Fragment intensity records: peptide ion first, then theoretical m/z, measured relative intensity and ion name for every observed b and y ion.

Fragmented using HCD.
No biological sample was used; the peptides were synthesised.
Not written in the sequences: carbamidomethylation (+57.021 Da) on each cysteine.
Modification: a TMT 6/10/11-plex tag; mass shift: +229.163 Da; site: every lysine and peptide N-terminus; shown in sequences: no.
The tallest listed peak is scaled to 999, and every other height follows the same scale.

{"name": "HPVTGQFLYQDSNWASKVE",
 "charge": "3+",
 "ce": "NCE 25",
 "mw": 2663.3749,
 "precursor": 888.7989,
 "ions": [[367.2291, 222, "b(1)"], [425.2426, 444, "b(6)(2+)"], [498.7769, 999, "b(7)(2+)"], [555.3189, 666, "b(8)(2+)"], [563.3503, 111, "b(3)"], [604.3867, 222, "y(3)"], [636.8505, 222, "b(9)(2+)"], [691.4188, 555, "y(4)"], [700.8798, 222, "b(10)(2+)"], [758.3933, 444, "b(11)(2+)"], [762.4559, 777, "y(5)"], [801.9093, 111, "b(12)(2+)"], [849.4780, 111, "b(6)"], [858.9308, 444, "b(13)(2+)"], [948.5352, 333, "y(6)"], [951.9705, 444, "b(14)(2+)"], [987.4890, 222, "b(15)(2+)"], [996.5464, 111, "b(7)"], [1062.5781, 111, "y(7)"], [1109.6305, 222, "b(8)"], [1149.6101, 111, "y(8)"], [1264.6371, 111, "y(9)"], [1272.6938, 111, "b(9)"]]}

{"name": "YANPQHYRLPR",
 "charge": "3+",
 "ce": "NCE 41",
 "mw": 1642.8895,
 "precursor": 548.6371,
 "ions": [[175.1190, 400, "y(1)"], [271.1821, 20, "y(4)(2+)"], [272.1717, 210, "y(2)"], [352.7137, 40, "y(5)(2+)"], [385.2558, 140, "y(3)"], [393.2336, 230, "b(1)"], [421.2432, 60, "y(6)(2+)"], [464.2707, 350, "b(2)"], [470.7455, 50, "b(6)(2+)"], [485.2725, 10, "y(7)(2+)"], [533.7989, 180, "y(8)(2+)"], [541.3569, 20, "y(4)"], [552.2772, 10, "b(7)(2+)"], [578.3136, 999, "b(3)"], [590.8203, 50, "y(9)(2+)"], [626.3389, 110, "y(10)(2+)"], [630.3278, 70, "b(8)(2+)"], [675.3663, 60, "b(4)"], [686.8698, 10, "b(9)(2+)"], [704.4202, 50, "y(5)"], [735.3962, 100, "b(10)(2+)"], [803.4249, 220, "b(5)"], [841.4791, 50, "y(6)"], [940.4838, 30, "b(6)"], [969.5377, 10, "y(7)"], [1066.5905, 50, "y(8)"], [1103.5471, 20, "b(7)"]]}

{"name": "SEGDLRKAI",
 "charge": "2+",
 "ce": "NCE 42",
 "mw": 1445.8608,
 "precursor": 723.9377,
 "ions": [[317.2022, 180, "b(1)"], [358.7527, 230, "y(4)(2+)"], [415.2947, 420, "y(5)(2+)"], [446.2448, 170, "b(2)"], [501.3189, 120, "y(7)(2+)"], [560.3969, 240, "y(3)"], [618.2932, 999, "b(4)"], [658.3903, 180, "b(8)(2+)"], [716.4980, 280, "y(4)"], [829.5821, 819, "y(5)"], [887.4784, 120, "b(6)"], [1001.6305, 130, "y(7)"], [1130.6731, 110, "y(8)"]]}

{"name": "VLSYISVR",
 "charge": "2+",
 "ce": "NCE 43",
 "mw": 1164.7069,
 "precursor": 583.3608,
 "ions": [[175.1190, 999, "y(1)"], [274.1874, 120, "y(2)"], [329.2386, 519, "b(1)"], [361.2194, 100, "y(3)"], [442.3227, 290, "b(2)"], [474.3035, 60, "y(4)"], [529.3547, 729, "b(3)"], [637.3668, 100, "y(5)"], [692.4180, 659, "b(4)"], [724.3988, 180, "y(6)"], [805.5021, 210, "b(5)"], [837.4828, 330, "y(7)"], [892.5341, 180, "b(6)"]]}

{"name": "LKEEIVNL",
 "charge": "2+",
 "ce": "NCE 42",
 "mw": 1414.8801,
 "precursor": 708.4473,
 "ions": [[132.1019, 10, "y(1)"], [246.1448, 40, "y(2)"], [343.2543, 60, "b(1)"], [479.8023, 999, "b(4)(2+)"], [536.3444, 280, "b(5)(2+)"], [585.8785, 100, "b(6)(2+)"], [642.9000, 50, "b(7)(2+)"], [700.5121, 20, "b(2)"], [829.5547, 30, "b(3)"], [958.5974, 80, "b(4)"], [1071.6814, 20, "b(5)"]]}

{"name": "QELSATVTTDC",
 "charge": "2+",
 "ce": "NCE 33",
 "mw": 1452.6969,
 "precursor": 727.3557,
 "ions": [[179.0485, 929, "y(1)"], [294.0754, 749, "y(2)"], [358.2288, 120, "b(1)"], [395.1231, 150, "y(3)"], [487.2714, 200, "b(2)"], [496.1708, 130, "y(4)"], [600.3555, 340, "b(3)"], [687.3875, 350, "b(4)"], [758.4246, 669, "b(5)"], [859.4723, 999, "b(6)"], [958.5406, 490, "b(7)"], [1059.5884, 250, "b(8)"], [1275.6630, 150, "b(10)"]]}

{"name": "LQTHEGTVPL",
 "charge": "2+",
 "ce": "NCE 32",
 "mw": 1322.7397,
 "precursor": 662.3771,
 "ions": [[229.1547, 999, "y(2)"], [328.2231, 29, "y(3)"], [343.2543, 15, "b(1)"], [419.7346, 250, "b(5)(2+)"], [448.2454, 294, "b(6)(2+)"], [471.3128, 29, "b(2)"], [498.7692, 632, "b(7)(2+)"], [548.3034, 220, "b(8)(2+)"], [572.3605, 59, "b(3)"], [596.8298, 29, "b(9)(2+)"], [709.4194, 103, "b(4)"], [838.4620, 59, "b(5)"], [895.4835, 29, "b(6)"], [996.5312, 176, "b(7)"], [1095.5996, 220, "b(8)"]]}